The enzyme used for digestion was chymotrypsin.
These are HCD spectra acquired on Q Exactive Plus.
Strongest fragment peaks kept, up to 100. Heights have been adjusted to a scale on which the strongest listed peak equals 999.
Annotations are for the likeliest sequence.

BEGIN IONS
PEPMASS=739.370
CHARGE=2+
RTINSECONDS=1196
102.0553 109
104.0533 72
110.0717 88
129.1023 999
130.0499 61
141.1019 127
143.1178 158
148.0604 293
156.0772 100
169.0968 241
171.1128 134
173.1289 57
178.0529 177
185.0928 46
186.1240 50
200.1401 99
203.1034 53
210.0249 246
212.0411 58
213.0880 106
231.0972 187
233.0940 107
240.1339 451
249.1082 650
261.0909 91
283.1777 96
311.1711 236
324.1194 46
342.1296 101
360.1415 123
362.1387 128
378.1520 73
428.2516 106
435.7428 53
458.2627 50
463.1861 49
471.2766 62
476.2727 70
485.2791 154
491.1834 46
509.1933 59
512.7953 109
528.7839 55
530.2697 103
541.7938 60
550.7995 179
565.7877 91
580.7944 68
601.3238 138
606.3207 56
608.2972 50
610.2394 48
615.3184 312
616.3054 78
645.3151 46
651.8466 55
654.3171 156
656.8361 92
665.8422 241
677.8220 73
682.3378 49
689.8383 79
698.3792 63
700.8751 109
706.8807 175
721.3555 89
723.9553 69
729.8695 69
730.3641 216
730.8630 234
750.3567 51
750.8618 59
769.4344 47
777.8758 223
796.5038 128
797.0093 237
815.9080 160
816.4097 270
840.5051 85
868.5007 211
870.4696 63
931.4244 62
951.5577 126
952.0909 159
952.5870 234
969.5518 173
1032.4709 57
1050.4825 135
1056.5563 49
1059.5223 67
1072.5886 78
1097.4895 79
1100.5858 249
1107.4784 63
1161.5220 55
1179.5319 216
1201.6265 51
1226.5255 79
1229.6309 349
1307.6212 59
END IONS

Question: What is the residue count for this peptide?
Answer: 13 residues in total.

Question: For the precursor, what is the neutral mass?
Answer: 1476.725 Da, which is the difference m/z − 1.00728 multiplied by 2.

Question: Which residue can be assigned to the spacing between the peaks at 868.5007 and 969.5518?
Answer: The spacing of 101.0511 matches threonine (T), whose residue mass is 101.0477.

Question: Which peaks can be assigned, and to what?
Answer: 148.0604 is y1 +E; 249.1082 is y2 +T; 378.1520 is y3 +E; 509.1933 is y4 +M; 610.2394 is y5 +T; 1050.4825 is y9; 1179.5319 is y10 +E; 1307.6212 is y11 +K; 654.3171 is y11++; 689.8383 is y12++ +A; 171.1128 is b2 +VA; 428.2516 is b4 +KE; 769.4344 is b7 +ARN; 868.5007 is b8 +V; 969.5518 is b9 +T; 485.2791 is b9++; 1100.5858 is b10 +M; 550.7995 is b10++; 1229.6309 is b11 +E; 615.3184 is b11++; 665.8422 is b12++ +T; 130.0499 is y1-H2O; 231.0972 is y2-H2O; 360.1415 is y3-H2O; 491.1834 is y4-H2O; 1032.4709 is y9-H2O; 1161.5220 is y10-H2O; 645.3151 is y11-H2O++; 476.2727 is b9-H2O++; 541.7938 is b10-H2O++; 606.3207 is b11-H2O++; 656.8361 is b12-H2O++; 143.1178 is a2; 840.5051 is a8; 1072.5886 is a10; 730.3641 is prec-H2O++; 730.8630 is prec-NH3++; 200.1401 is internal-AK; 233.0940 is internal-TM; 261.0909 is internal-ME; 362.1387 is internal-TME; 463.1861 is internal-TMET; 102.0553 is Imm-E; 104.0533 is Imm-M

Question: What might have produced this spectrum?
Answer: VAKEARNVTMETE
Certainty: 99%

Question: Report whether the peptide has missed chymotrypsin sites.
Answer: The peptide contains none.

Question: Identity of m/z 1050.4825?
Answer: m/z 1050.4825 is due to y9, that is, the last 9 residues (ARNVTMETE), charge 1+.

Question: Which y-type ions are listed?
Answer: y1, y2, y3, y4, y5, y9, y10, y11 and y12.

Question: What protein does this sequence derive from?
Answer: Signal recognition particle 9 kDa protein (SRP9, P49458), residues 74 to 86.